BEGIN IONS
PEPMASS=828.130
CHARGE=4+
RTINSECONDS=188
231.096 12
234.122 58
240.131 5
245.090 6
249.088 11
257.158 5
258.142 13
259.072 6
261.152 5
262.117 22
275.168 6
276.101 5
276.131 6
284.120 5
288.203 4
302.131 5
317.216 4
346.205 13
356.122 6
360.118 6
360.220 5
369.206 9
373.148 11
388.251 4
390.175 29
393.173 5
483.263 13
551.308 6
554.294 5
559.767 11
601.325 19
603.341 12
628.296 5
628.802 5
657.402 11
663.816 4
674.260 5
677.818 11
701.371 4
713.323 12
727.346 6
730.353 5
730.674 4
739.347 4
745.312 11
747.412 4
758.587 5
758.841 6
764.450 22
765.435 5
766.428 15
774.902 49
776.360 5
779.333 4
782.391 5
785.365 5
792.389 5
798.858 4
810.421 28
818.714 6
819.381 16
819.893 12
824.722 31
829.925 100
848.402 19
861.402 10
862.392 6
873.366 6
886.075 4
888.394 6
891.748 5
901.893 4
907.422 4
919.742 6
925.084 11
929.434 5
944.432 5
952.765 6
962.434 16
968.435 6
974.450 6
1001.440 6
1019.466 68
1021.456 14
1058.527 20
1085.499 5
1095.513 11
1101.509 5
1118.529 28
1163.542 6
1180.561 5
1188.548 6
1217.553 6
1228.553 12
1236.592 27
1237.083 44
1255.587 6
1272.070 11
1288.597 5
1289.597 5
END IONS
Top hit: NFQM[Oxidation]TEAPADLERPTSSYHVGTC[Carbamidomethyl]FAHAQK
Confidence: 99%
Other candidates: nothing close
Modified residues: oxidation on M4 and carbamidomethylation on C23
Molecular formula: C142H213N41O47S2
Calculated monoisotopic mass: 3308.4979 Da
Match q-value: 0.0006
Residues whose order the peaks leave open: N1-F2, T5-E6, A9-D10, L11-Y18, Q28-K29
Annotation: 275.17: y2 +QK | 346.21: y3 +A | 483.26: y4 +H | 554.29: y5 +A | 701.37: y6 +F | 861.40: y7 +C[Carbamidomethyl] | 962.43: y8 +T | 1019.47: y9 +G | 1118.53: y10 +V | 559.77: y10^2 | 1255.59: y11 +H | 628.30: y11^2 | 730.35: y19^3 | 792.39: y21^3 +AD | 1236.59: y22^2 +P | 824.72: y22^3 | 848.40: y23^3 +A | 925.08: y25^3 +TE | 262.12: b2 +NF | 390.18: b3 +Q | 257.16: y2-H2O | 258.14: y2-NH3 | 944.43: y8-H2O | 1001.44: y9-H2O | 1101.51: y10-NH3 | 245.09: b2-NH3 | 373.15: b3-NH3 | 234.12: a2 | 240.13: int. APA | 284.12: int. PAD | 302.13: int. TEA | 628.80: y11^2 M+1 | 1237.08: y22^2 M+1

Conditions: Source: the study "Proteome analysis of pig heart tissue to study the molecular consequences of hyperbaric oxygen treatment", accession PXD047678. Biological source: Sus scrofa domesticus. The sample: material: heart tissue (left ventricle); treatment: control (normobaric ventilation); extract: Triton X-100 soluble supernatant. Digestion of the proteins employed trypsin. Measured on Q Exactive (HCD).